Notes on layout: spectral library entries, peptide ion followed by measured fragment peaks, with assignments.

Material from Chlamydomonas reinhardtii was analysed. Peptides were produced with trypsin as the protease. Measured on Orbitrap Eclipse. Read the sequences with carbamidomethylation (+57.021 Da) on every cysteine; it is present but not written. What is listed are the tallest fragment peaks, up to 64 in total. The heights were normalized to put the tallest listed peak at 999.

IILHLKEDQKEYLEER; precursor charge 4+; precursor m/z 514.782
166.061   25
175.119   47 <y1>
181.514   30
199.180   387 <a2>
223.155   51
227.175   126 <b2>
234.124   34
240.134   30
251.150   167
304.162   120 <y2>
364.234   104 <int(ILH)>
433.204   109 <y3>
440.237   18
440.739   23
458.490   29
458.741   38
477.318   28 <b4>
481.787   27 <b8(2+)>
482.289   29 <b8(2+)+i>
484.250   22
487.012   20
496.780   20
497.281   33
510.781   20
533.312   25
538.772   52 <y8-18(2+)>
539.270   64 <y8-18(2+)+i>
539.767   71 <y8-18(2+)+2i>
546.288   79 <y4>
547.777   58 <y8(2+)>
548.279   67 <y8(2+)+i>
561.803   35
567.618   25
572.956   49 <y13(3+)>
573.291   203
604.982   29
605.314   41
605.792   17
610.651   82 <y14(3+)>
610.986   691
611.320   999
618.345   19
623.314   26
643.009   19
643.336   28
648.680   368
649.014   558
661.308   20
663.785   19
669.812   20 <y10(2+)>
670.314   37
709.351   154 <y5>
733.859   29 <y11(2+)>
734.361   93
736.398   49
790.401   36 <y12(2+)>
790.903   174
838.393   132 <y6>
839.396   144
849.482   19
850.485   27
859.432   69
966.488   18 <y7>
967.492   21 <y7+i>
Posterior probability: 0.99

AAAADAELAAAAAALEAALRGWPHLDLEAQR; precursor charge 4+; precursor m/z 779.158
169.097   203
181.516   999
214.119   724 <b3>
258.109   209 <int(AAD)>
285.155   302 <b4>
316.114   271 <int(DAE)>
329.145   179 <int(EAQ)>
343.536   128
400.183   286 <b5>
458.188   188
471.220   223 <b6>
527.283   174
539.785   208 <y9(2+)>
547.036   145
609.601   129
617.348   172
664.211   129
713.347   212 <b8>
739.888   194
744.141   246
744.391   179
754.073   418
774.906   151 <p-17(4+)>
775.410   199
776.695   146
776.986   141
777.124   133
777.419   351 <y22(3+)>
784.380   164 <b9>
795.767   129
801.096   706 <y23(3+)>
802.138   131
831.446   219 <y14(2+)>
836.969   136
837.796   144
838.790   305 <y24(3+)>
841.986   147
844.446   129 <y7>
882.138   620
882.185   131
894.196   143
905.819   414
906.485   424
920.211   155
920.452   203
931.486   231 <y16(2+)>
943.827   291 <y27(3+)>
967.502   196 <y28(3+)>
988.028   242 <y17(2+)>
991.184   333 <y29(3+)>
1023.548   358 <y18(2+)>
1059.067   305 <y19(2+)>
1094.588   205 <y20(2+)>
1095.085   529 <y20(2+)+i>
1130.103   273 <y21(2+)>
1130.603   418 <y21(2+)+i>
1165.622   457 <y22(2+)>
1201.146   194 <y23(2+)>
1201.644   449 <y23(2+)+i>
1258.178   243
1346.095   126
1362.623   129
1469.078   133
1538.169   139
Posterior probability: 0.99

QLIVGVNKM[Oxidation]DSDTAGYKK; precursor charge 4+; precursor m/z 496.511
160.749   51
181.513   141
181.518   312
185.165   174 <int(IV-28)>
197.128   213
210.547   50
213.159   61 <int(IV)>
214.155   92 <a2>
220.283   50
224.139   111 <b2-18>
225.645   49
226.118   81
235.108   53
238.661   59
242.150   98 <b2>
248.149   85 <y4(2+)>
250.272   52
275.208   75 <y2>
283.669   94 <y5(2+)>
284.247   54
310.212   117
314.783   55
334.193   84 <y6(2+)>
334.695   100
337.223   103 <b3-18>
338.207   202 <b3-17>
436.225   59 <y16(4+)>
437.276   95 <b4-17>
458.551   61 <y12(3+)>
476.009   67
476.259   70
487.505   116
489.247   77 <int(VNKM[Oxidation])>
492.008   803 <p-18(4+)>
492.259   999 <p-17(4+)>
493.313   185 <b5-18>
510.581   271 <y14(3+)>
510.915   479 <y14(3+)+i>
543.603   233 <y15(3+)>
566.253   57 <y10(2+)>
566.330   230 <y5>
581.632   68
615.342   56
641.828   55
649.824   204 <b12-18(2+)>
656.003   109
656.670   94
667.378   129 <y6>
687.322   327 <y12(2+)>
733.868   95
736.857   65 <y13(2+)>
737.356   90 <y13(2+)+i>
765.366   236 <y14(2+)>
771.140   67
814.902   173 <y15(2+)>
863.353   93
984.463   92 <y9>
1028.389   60
1130.040   75
1201.760   57
1518.162   62
1736.406   67
1798.776   68
1906.246   64
Posterior probability: 0.99

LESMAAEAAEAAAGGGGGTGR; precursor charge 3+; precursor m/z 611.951
166.144   20
171.149   27
181.514   124
181.519   112
201.087   62 <int(AE)>
215.139   117 <a2>
232.140   26 <y2>
243.134   140 <b2>
246.788   21
272.124   70 <int(AAE)>
290.118   20 <int(SMA)>
300.130   23
309.651   26 <y8(2+)>
330.166   47 <b3>
333.188   27 <y3>
343.161   43 <int(AAEA)>
345.170   67 <y9(2+)>
390.210   68 <y4>
402.184   47
414.199   30
437.703   91
447.231   116 <y5>
454.193   21
472.186   34
472.203   29
485.235   23
502.224   116
504.252   187 <y6>
532.244   39 <b5>
537.743   339
543.242   30
561.274   364 <y7>
564.255   49
573.261   215
603.282   59 <b6>
608.780   64
614.280   32
618.296   999 <y8>
674.318   25
689.333   469 <y9>
721.834   27
722.084   69
722.337   41
732.324   70 <b7>
760.370   219 <y10>
761.312   43
803.360   63 <b8>
810.369   20
812.360   22
817.936   29
831.407   73 <y11>
832.350   28
858.046   23
874.397   80 <b9>
903.386   34
960.446   37 <y12>
975.515   25
979.475   28
985.429   42 <b10-18>
1003.439   117 <b10>
1056.468   22 <b11-18>
1074.477   114 <b11>
1112.362   24
1145.512   37 <b12>
Posterior probability: 0.99